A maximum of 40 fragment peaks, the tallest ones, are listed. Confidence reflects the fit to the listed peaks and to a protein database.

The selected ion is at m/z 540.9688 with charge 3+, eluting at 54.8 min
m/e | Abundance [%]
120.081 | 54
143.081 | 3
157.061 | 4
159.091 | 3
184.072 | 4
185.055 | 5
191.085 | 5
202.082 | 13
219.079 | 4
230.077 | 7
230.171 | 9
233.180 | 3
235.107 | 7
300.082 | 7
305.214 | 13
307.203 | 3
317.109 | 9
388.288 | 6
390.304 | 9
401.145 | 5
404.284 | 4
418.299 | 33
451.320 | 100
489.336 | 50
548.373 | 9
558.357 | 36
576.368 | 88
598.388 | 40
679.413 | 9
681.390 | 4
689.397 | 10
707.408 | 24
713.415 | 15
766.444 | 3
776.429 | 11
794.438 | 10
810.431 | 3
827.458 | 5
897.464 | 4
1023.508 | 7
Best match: [+304.2071]-LASMSNDFK[+304.2071], 0.99
Modifications: a TMTpro tag on the N-terminus and a TMTpro tag on K9
Calculated monoisotopic mass: 1619.8838 Da
Mass error: +0.5 ppm
Bond coverage: 8 of 8
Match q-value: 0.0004
From protein: Syntaxin-5 (STX5, Q13190)
Residues: 183-191
Protein's organism: Homo sapiens
Marked peaks:
120.081 imm(F)
184.072 int(SN-H2O)
191.085 int(SM-CO)
202.082 int(SN)
219.079 int(SM)
230.077 int(ND)
305.214 intact tag
317.109 int(SND)
390.304 a(1)
418.299 b(1)
451.320 y(1)
489.336 b(2)
548.373 a(3)
558.357 b(3)-H2O
576.368 b(3)
598.388 y(2)
679.413 a(4)
689.397 b(4)-H2O
707.408 b(4)
713.415 y(3)
766.444 a(5)
776.429 b(5)-H2O
794.438 b(5)
810.431 y(4)-NH3
827.458 y(4)
897.464 y(5)-NH3
1023.508 b(7)

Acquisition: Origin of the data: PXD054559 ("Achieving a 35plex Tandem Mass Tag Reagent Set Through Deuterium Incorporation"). Taxonomy: Homo sapiens. The sample: material: cells. The digest was prepared with trypsin. Acquired with HCD fragmentation.